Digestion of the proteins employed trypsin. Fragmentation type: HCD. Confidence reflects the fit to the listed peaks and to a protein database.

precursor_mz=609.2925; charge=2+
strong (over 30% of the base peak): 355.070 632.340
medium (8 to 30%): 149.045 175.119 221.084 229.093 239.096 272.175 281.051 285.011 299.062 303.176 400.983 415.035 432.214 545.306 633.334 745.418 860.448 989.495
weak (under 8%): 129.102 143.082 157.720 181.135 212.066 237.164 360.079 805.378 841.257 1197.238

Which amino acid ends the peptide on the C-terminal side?
Arginine [R].

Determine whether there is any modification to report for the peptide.
Modifications to report: none.

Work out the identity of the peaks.
175.119 -> y1 +R, 303.176 -> y2 +Q, 432.214 -> y3 +E, 545.306 -> y4 +I, 632.340 -> y5 +S, 745.418 -> y6 +I, 860.448 -> y7 +D, 989.495 -> y8 +E, 229.093 -> b2 +NN, 212.066 -> b2-NH3

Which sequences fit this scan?
NNEDISIEQR
Estimated probability: 0.99